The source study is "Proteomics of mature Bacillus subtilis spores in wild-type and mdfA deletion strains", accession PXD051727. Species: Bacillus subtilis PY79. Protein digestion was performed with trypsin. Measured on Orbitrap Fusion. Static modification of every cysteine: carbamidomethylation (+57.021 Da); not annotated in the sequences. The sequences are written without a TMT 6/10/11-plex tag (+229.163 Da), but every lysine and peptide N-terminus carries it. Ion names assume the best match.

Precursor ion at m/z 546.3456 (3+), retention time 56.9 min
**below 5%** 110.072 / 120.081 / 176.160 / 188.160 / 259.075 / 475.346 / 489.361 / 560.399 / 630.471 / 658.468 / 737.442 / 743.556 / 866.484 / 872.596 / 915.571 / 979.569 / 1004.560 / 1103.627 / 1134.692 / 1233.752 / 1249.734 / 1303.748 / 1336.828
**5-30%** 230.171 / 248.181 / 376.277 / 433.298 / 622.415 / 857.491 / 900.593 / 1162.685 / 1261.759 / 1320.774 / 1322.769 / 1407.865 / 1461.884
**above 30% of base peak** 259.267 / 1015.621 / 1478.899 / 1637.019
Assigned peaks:
  376.28 y1
  475.35 y2
  622.42 y3
  737.44 y4
  866.48 y5
  979.57 y6
  1336.83 y7
  658.47 b2
  900.59 b4
  1015.62 b5
  1162.69 b6
  1261.76 b7
  630.47 a2
  743.56 a3
  872.60 a4
  1134.69 a6
  1637.02 prec
  120.08 F immonium
  230.17 intact tag
Possible sequences:
1. AKLEDFVK, near certain
Mods: only the fixed ones
Formula: C68[13C]12H132N13[15N]3O19
Theoretical neutral mass: 1636.0168 Da
Precursor mass error: -1.1 ppm
Matched intensity: 50%
Bonds covered: 7 of 7
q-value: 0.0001
From protein: Uncharacterized protein YvbT (yvbT, O32254)
Residues: 296-303
Organism: Bacillus subtilis
Observed mass: 1636.015 Da